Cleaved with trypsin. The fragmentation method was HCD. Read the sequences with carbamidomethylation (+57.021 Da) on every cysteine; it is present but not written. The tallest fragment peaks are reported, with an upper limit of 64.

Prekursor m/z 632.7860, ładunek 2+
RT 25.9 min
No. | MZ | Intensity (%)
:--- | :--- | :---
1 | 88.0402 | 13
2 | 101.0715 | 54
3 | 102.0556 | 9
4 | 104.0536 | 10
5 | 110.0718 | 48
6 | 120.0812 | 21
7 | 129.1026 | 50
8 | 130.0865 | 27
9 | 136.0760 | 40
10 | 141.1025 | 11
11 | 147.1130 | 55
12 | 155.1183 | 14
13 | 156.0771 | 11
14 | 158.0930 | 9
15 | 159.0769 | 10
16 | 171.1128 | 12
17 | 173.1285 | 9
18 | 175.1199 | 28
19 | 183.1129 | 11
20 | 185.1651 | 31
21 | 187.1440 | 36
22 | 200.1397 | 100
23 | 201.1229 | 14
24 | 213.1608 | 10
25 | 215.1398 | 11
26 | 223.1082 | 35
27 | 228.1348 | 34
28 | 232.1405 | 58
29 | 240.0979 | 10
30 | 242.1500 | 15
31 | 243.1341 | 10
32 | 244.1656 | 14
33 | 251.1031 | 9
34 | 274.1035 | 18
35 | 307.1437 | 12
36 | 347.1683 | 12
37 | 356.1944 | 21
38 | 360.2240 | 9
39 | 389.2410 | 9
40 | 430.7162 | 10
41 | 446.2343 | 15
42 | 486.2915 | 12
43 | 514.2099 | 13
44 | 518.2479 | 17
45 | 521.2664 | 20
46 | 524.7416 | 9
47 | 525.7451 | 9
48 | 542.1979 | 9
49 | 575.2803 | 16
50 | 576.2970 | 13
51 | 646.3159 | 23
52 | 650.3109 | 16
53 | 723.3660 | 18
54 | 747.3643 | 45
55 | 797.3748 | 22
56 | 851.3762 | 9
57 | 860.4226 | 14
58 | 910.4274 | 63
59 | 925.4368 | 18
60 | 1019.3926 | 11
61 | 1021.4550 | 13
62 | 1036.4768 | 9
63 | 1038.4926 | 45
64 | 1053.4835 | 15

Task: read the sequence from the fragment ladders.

The uncharged mass of the precursor at m/z 632.7860 (2+) is 1263.557 Da.

y ladder from the C-terminus, baseline water + proton = 19.018:
y1 147.1130: +128.0952 = K
y3 360.2240: +213.1110 = maybe G + R, or N + V; order not shown
y5 576.2970: +216.0730 = maybe D + T, or E + S; order not shown
y6 723.3660: +147.0690 = F
y7 860.4226: +137.0566 = H
Between the last y ion and the whole peptide (MH+): 404.14 = residues left unassigned

b series, read from the N-terminus, beginning at a proton (1.007):
b2 159.0769: +158.0696 = maybe A + S, or G + T; order not shown
b3 274.1035: +115.0266 = D
b5 542.1979: +268.0944 = maybe H + M; order not shown
b? 1019.3926: +477.1947 = residues left unassigned
From the last b ion up to MH+ less water: 227.16 = maybe K + V; order not shown

The complement of y 860.4226 lies 131.05 from b 274.1035: M
The complement of y 360.2240 lies 114.04 from b 1019.3926: N
The complement of y 147.1130 lies 99.07 from b 1019.3926: V

That gives [158.0696]DMHF[216.0730]NVK; these steps do not settle the rest.

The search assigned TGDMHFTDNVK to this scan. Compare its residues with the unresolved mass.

TG accounts for the 158.0696 gap (calc. 158.069).
TD accounts for the 216.0730 gap (calc. 216.075).
Calculated mass 1263.555 Da; observed 1263.557 Da.

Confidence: 99%
Peak labels: 88.0402 is Imm-D, 104.0536 is Imm-M, 110.0718 is Imm-H, 120.0812 is Imm-F, 129.1026 is y1-H2O, 130.0865 is y1-NH3, 147.1130 is y1, 159.0769 is b2, 274.1035 is b3, 360.2240 is y3, 430.7162 is y7^2+, 514.2099 is a5, 542.1979 is b5, 576.2970 is y5, 723.3660 is y6, 860.4226 is y7, 1019.3926 is b9